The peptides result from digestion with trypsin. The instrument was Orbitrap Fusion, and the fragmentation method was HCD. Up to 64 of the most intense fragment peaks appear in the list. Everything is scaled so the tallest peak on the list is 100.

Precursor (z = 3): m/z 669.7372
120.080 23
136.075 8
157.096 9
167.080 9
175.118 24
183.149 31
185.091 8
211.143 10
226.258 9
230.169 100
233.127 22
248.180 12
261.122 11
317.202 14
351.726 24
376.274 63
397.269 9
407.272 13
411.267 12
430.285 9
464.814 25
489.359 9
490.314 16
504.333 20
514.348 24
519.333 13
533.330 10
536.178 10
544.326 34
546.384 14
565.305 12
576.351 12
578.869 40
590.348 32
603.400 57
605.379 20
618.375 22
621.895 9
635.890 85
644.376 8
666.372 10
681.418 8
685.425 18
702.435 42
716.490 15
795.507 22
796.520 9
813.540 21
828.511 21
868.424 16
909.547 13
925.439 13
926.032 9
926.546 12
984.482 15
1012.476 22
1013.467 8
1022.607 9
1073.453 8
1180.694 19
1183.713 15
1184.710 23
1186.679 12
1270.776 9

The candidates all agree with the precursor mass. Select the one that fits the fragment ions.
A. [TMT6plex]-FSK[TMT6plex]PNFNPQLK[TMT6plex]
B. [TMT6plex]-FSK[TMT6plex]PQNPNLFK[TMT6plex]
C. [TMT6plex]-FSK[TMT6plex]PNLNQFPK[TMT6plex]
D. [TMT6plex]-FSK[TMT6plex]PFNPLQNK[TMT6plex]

[TMT6plex]-FSK[TMT6plex]PFNPLQNK[TMT6plex], option D.

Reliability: 98%
Peak assignments:
376.274  y(1)
490.314  y(2)
618.375  y(3)
828.511  y(5)
1186.679  y(8)
544.326  y(10) 3+
411.267  b(3) 2+
533.330  b(5) 2+
590.348  b(6) 2+
120.080  imm(F)
230.169  cleaved tag